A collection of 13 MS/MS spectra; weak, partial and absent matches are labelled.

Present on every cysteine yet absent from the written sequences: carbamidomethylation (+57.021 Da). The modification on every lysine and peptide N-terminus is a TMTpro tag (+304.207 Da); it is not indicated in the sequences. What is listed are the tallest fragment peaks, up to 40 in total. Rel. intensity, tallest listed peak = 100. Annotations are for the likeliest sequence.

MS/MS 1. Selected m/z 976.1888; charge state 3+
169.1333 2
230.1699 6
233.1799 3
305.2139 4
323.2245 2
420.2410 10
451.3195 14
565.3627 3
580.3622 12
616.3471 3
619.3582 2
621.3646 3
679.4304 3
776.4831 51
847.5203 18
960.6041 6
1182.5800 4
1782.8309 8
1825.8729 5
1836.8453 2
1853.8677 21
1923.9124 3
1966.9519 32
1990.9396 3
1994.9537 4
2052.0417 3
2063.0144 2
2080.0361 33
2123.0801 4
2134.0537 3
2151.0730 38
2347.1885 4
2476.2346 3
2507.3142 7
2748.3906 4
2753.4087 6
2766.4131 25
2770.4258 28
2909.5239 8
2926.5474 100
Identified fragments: 305.21 = cleaved tag; 420.24 = b1; 451.32 = y1; 580.36 = y2; 679.43 = y3; 776.48 = y4; 847.52 = y5; 960.60 = y6; 1182.58 = b8; 1782.83 = b14; 1825.87 = a15; 1836.85 = b15-NH3; 1853.87 = b15; 1966.95 = b16; 2052.04 = a17; 2063.01 = b17-NH3; 2080.04 = b17; 2123.08 = a18; 2134.05 = b18-NH3; 2151.07 = b18; 2347.19 = b20; 2476.23 = b21; 2507.31 = y21; 2926.55 = precursor
Assignment: DGNYTGNRPNTSSNALLAPVEK - 90%
PTMs: only the fixed ones
Calculated mass: 2925.5441 Da
Error: +0.1 ppm
Source protein: Junctophilin (JPH2, A0A9F2NV26)
Residues: 520-541
Order taken from the database: G2-R8, P9-N14

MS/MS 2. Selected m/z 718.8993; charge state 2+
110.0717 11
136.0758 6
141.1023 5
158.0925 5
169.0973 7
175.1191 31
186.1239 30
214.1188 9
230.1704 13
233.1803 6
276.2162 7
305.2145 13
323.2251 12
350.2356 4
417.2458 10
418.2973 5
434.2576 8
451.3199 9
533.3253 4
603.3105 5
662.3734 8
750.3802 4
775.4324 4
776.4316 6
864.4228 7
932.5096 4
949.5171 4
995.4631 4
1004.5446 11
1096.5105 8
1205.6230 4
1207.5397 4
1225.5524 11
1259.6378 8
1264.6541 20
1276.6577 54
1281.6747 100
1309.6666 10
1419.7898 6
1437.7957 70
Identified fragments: 158.09 = y1-NH3; 175.12 = y1; 305.21 = cleaved tag; 434.26 = b1; 533.33 = b2; 662.37 = b3; 949.52 = b6
Assignment: EVELSSLAER - 90%
PTMs: only the fixed ones
Calculated mass: 1435.7843 Da
Error: -0.2 ppm
Source protein: Nuclear mitotic apparatus protein 1 isoform X1 (NUMA1, A0A9F5J818)
Residues: 500-509
Order taken from the database: L4-S6, L7-E9

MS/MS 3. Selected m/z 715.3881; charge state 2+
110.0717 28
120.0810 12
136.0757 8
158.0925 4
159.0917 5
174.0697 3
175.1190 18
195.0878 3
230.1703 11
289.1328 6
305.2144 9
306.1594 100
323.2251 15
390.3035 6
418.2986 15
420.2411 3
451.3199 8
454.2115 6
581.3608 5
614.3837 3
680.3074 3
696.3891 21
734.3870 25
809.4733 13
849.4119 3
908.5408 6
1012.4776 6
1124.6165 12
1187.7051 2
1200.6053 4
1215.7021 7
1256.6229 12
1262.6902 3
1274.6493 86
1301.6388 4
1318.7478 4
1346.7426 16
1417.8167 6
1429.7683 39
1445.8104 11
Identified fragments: 136.08 = imm Y; 158.09 = y1-NH3; 175.12 = y1; 289.13 = y2-NH3; 305.21 = cleaved tag; 306.16 = y2; 390.30 = a1; 418.30 = b1; 581.36 = b2; 696.39 = b3; 734.39 = y6; 809.47 = b4; 849.41 = y7; 908.54 = b5; 1012.48 = y8; 1124.62 = b7; 1429.77 = precursor
Assignment: LYDLVTDMR - 99%
PTMs: only the fixed ones
Calculated mass: 1428.7607 Da
Error: +0.6 ppm
Source protein: D-2-hydroxyglutarate dehydrogenase, mitochondrial (D2HGDH, A0A9F5J7K6)
Residues: 486-494
Order taken from the database: T6-D7

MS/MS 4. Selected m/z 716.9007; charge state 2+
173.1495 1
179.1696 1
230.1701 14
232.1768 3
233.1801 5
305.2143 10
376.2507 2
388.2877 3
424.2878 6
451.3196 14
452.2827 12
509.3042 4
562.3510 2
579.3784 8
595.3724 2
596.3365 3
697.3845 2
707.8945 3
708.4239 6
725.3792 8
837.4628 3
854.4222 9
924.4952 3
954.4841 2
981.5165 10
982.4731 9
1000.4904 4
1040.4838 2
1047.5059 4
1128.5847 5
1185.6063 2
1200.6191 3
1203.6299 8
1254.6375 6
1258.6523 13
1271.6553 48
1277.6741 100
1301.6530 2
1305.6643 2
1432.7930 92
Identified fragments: 305.21 = cleaved tag; 424.29 = a1; 451.32 = y1; 452.28 = b1; 509.30 = b2; 562.35 = y2-NH3; 579.38 = y2; 596.34 = b3; 697.38 = a4; 707.89 = precursor-H2O^2; 708.42 = y3; 725.38 = b4; 837.46 = y4; 854.42 = b5; 924.50 = y5; 954.48 = a6; 981.52 = y6; 982.47 = b6; 1432.79 = precursor
Assignment: FGSEEQK - 99%
PTMs: only the fixed ones
Calculated mass: 1431.7855 Da
Error: +0.9 ppm
Source protein: Short-chain specific acyl-CoA dehydrogenase, mitochondrial (ACADS, A0A9F5IRZ8)
Residues: 96-102
Order taken from the database: none

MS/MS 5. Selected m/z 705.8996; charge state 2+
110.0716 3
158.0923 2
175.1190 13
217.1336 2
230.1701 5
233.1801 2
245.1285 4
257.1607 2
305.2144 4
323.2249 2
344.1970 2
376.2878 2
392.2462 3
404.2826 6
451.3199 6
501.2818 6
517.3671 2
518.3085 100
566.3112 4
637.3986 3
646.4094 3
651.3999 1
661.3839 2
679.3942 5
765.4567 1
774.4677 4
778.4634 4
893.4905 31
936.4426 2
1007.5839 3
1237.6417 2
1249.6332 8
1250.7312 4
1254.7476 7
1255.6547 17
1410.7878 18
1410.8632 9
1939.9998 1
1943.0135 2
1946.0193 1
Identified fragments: 158.09 = y1-NH3; 175.12 = y1; 217.13 = internal PF-CO; 245.13 = internal PF; 257.16 = y2-NH3; 305.21 = cleaved tag; 344.20 = internal PFV; 392.25 = b1; 501.28 = y4-NH3; 518.31 = y4; 566.31 = b3; 651.40 = a4; 661.38 = b4-H2O; 679.39 = b4; 778.46 = b5; 893.49 = b6; 1410.79 = precursor
Assignment: SSSIVDPFVR - 99%
PTMs: only the fixed ones
Calculated mass: 1409.7839 Da
Error: +0.5 ppm
Source protein: Phosphoinositide phospholipase C (PLCD3, A0A9F2WE41)
Residues: 699-708
Order taken from the database: P7-V9

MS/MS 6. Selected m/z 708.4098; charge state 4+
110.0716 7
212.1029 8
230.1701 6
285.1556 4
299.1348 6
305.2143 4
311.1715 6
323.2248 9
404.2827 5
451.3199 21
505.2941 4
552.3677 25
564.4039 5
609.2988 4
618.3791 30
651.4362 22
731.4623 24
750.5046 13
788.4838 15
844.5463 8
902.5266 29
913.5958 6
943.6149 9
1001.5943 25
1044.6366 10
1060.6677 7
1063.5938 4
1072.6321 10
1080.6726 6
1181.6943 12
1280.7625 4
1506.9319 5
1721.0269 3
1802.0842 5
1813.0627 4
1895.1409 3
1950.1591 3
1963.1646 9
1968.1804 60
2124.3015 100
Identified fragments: 212.10 = internal PN; 285.16 = internal LGN; 299.13 = internal PNS; 305.21 = cleaved tag; 311.17 = internal PNV; 451.32 = y1; 505.29 = b2; 552.37 = y2; 609.30 = internal PNSPNV; 618.38 = b3; 651.44 = y3; 731.46 = b4; 750.50 = y4; 788.48 = b5; 902.53 = b6; 1001.59 = b7; 1044.64 = a8; 1060.67 = y7; 1072.63 = b8
Assignment: EALLGNVAITADPNSPNVVVTK - 99%
PTMs: only the fixed ones
Calculated mass: 2829.6097 Da
Error: +0.1 ppm
Source protein: Rho GDP-dissociation inhibitor 1 (ARHGDIA, A0A9F2QWL1)
Residues: 53-74
Order taken from the database: E1-A2, I9-S15, P16-V18

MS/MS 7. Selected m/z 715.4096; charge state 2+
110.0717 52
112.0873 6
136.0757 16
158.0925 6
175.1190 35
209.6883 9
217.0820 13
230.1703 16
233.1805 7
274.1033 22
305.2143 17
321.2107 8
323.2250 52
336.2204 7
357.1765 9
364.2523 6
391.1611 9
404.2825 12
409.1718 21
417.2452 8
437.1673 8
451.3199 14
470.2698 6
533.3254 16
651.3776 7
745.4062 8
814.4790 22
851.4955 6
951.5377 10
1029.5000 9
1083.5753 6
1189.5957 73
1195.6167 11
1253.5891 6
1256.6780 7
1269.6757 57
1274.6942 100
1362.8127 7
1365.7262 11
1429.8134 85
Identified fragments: 112.09 = imm R-NH3; 136.08 = imm Y; 158.09 = y1-NH3; 175.12 = y1; 305.21 = cleaved tag; 651.38 = b4; 851.50 = b6; 1429.81 = precursor
Assignment: GAAFVTAVAYR - 90%
PTMs: only the fixed ones
Calculated mass: 1428.8050 Da
Error: -0.2 ppm
Source protein: hexokinase (HK1, A0A9F2KVR1)
Residues: 452-462
Order taken from the database: G1-F4, V5-T6, A7-Y10

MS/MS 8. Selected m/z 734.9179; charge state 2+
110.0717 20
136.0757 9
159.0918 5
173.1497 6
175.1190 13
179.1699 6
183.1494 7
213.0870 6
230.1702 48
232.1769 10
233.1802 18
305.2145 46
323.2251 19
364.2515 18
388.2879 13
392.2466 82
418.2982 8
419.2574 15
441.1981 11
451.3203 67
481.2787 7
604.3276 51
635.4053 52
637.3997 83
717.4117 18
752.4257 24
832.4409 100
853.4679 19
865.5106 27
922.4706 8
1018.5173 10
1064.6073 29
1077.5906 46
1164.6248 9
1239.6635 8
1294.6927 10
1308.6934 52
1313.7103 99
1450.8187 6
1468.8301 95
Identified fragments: 159.09 = imm W; 213.09 = internal PD; 305.21 = cleaved tag; 364.25 = a1; 392.25 = b1; 441.20 = internal PDLD; 451.32 = y1; 604.33 = b3; 637.40 = y2; 717.41 = b4; 752.43 = y3; 832.44 = b5; 865.51 = y4; 1018.52 = b6; 1077.59 = y6; 1468.83 = precursor
Assignment: SPDLDWK - 90%
PTMs: only the fixed ones
Calculated mass: 1467.8219 Da
Error: -0.4 ppm
Source protein: G protein-coupled receptor kinase (LOC103064613, A0A9F2R111)
Residues: 534-540
Order taken from the database: P2-D3

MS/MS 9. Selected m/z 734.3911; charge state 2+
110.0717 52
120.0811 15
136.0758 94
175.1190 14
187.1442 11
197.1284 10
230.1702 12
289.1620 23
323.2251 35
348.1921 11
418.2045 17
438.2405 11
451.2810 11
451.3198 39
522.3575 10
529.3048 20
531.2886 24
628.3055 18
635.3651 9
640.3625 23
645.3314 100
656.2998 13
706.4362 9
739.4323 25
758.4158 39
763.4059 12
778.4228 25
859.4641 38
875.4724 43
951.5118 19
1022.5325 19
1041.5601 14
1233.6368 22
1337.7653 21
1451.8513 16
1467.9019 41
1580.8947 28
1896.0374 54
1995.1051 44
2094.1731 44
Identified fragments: -
Assignment: no peptide assigned

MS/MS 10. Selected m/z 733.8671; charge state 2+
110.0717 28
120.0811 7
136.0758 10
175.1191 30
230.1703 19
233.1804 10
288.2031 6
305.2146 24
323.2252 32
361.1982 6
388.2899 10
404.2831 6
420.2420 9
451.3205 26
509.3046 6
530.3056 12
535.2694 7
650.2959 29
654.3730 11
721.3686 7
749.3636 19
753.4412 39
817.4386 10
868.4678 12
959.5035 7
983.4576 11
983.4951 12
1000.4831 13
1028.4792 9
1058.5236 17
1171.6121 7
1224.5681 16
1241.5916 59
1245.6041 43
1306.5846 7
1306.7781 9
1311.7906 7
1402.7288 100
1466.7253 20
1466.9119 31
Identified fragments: 175.12 = y1; 305.21 = cleaved tag; 361.20 = y2; 420.24 = b1; 535.27 = b2; 650.30 = b3; 654.37 = y5-CH4SO; 721.37 = a4; 749.36 = b4; 753.44 = y6-CH4SO; 817.44 = y6; 868.47 = y7-CH4SO; 959.50 = b6; 983.50 = y8-CH4SO; 1466.73 = precursor
Assignment: DDDVPLM[Oxidation]WR - 98%
PTMs: oxidation on M7
Calculated mass: 1465.7196 Da
Error: +0.0 ppm
Source protein: Bifunctional 3'-phosphoadenosine 5'-phosphosulfate synthase 1 (PAPSS1, A0A9F5IXY0)
Residues: 478-486
Order taken from the database: P5-L6

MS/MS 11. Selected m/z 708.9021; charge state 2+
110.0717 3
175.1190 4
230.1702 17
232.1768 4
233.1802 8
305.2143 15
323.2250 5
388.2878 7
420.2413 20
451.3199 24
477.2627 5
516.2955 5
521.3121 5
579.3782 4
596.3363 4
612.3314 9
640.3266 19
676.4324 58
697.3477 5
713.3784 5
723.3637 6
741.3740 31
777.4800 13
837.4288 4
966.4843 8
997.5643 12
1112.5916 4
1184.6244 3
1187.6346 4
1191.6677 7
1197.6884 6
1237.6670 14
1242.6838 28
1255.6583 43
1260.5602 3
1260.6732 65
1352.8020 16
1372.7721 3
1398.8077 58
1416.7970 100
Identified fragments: 305.21 = cleaved tag; 420.24 = b1; 451.32 = y1; 477.26 = b2; 579.38 = y2; 612.33 = a3; 640.33 = b3; 676.43 = y3; 713.38 = a4; 723.36 = b4-H2O; 741.37 = b4; 777.48 = y4; 966.48 = b6; 997.56 = y6; 1416.80 = precursor
Assignment: DGYTPQK - 95%
PTMs: only the fixed ones
Calculated mass: 1415.7906 Da
Error: -0.7 ppm
Source protein: Coronin (CORO1A, A0A9F5MX17)
Residues: 394-400
Order taken from the database: none

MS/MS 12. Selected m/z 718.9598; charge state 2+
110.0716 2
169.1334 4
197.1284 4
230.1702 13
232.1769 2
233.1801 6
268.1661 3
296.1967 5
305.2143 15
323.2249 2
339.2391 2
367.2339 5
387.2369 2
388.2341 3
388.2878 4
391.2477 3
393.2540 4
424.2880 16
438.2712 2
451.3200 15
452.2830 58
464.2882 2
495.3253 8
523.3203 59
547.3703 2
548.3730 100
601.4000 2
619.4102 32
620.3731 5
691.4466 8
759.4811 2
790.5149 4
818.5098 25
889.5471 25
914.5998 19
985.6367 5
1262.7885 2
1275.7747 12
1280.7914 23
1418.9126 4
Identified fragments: -
Assignment: no reliable match

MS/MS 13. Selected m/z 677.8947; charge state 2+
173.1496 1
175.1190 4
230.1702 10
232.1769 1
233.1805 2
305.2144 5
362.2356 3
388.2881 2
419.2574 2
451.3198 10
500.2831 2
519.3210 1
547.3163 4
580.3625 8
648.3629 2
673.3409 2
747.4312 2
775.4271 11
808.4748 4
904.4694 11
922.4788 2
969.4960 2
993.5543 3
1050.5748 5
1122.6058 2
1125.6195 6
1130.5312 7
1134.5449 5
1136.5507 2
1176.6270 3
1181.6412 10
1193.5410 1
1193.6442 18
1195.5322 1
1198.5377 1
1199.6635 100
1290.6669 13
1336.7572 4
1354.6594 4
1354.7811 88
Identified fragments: 305.21 = cleaved tag; 362.24 = b1; 419.26 = b2; 451.32 = y1; 519.32 = a3; 547.32 = b3; 580.36 = y2; 747.43 = a5; 775.43 = b5; 808.47 = y4; 904.47 = b6; 993.55 = y6; 1354.78 = precursor
Assignment: GGQEVEK - 85%
PTMs: only the fixed ones
Calculated mass: 1353.7749 Da
Error: -0.1 ppm
Source protein: Apoptosis-inducing factor 1, mitochondrial (AIFM1, A0A9F2WLA6)
Residues: 219-225
Order taken from the database: E4-V5

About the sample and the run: This one is from Python bivittatus. The protease used was trypsin. Source instrument: Q Exactive HF-X. Where isotope peaks gave a fragment's charge, it was converted to its singly charged m/z.